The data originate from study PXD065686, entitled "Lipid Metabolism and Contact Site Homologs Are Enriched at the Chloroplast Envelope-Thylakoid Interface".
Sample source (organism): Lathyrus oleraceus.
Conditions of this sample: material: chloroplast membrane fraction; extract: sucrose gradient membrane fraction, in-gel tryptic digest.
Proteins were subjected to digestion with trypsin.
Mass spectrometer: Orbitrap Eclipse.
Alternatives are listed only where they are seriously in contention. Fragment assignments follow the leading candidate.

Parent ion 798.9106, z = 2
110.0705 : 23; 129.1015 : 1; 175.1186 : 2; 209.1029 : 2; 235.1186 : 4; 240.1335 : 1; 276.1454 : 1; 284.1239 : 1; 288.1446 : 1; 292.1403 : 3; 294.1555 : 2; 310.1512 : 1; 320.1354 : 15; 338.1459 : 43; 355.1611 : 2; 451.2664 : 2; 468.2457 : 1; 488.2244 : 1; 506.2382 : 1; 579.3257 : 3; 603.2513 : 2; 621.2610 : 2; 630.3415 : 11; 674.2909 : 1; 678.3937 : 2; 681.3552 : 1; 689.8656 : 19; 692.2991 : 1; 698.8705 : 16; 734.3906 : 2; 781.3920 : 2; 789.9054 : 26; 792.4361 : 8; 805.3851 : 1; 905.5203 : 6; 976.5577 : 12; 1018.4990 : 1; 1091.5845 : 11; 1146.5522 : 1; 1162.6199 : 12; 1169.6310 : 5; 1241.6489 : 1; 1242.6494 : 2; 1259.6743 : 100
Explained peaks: 175.1186 -> y1+; 451.2664 -> y3+; 579.3257 -> y4+; 678.3937 -> y5+; 792.4361 -> y6+; 905.5203 -> y7+; 976.5577 -> y8+; 1091.5845 -> y9+; 1162.6199 -> y10+; 1259.6743 -> y11+; 630.3415 -> y11++; 698.8705 -> y12++; 734.3906 -> y13++; 338.1459 -> b3+; 506.2382 -> b5+; 621.2610 -> b6+; 692.2991 -> b7+; 805.3851 -> b8+; 1018.4990 -> b10+; 1146.5522 -> b11+; 1242.6494 -> y11-NH3+; 689.8656 -> y12-H2O++; 320.1354 -> b3-H2O+; 488.2244 -> b5-H2O+; 603.2513 -> b6-H2O+; 674.2909 -> b7-H2O+; 310.1512 -> a3+; 789.9054 -> p-H2O++; 209.1029 -> internal AH; 235.1186 -> internal HP; 284.1239 -> internal PAD; 355.1611 -> internal PADA; 468.2457 -> internal PADAI; 110.0705 -> Imm-H
Peptide matches:
* EAHPADAINVQIYR (confident)
Molecular formula: C70H109N21O22
Monoisotopic mass: 1595.8056 Da
Mass error: +0.7 ppm
Cleavages seen: 12 of 13
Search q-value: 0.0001
From protein: Rhodanese domain-containing protein (KIW84_052314, A0A9D4WPK6)
Protein positions: 116-129
Precursor neutral mass: 1595.807 Da
Order taken from the database: I12-Y13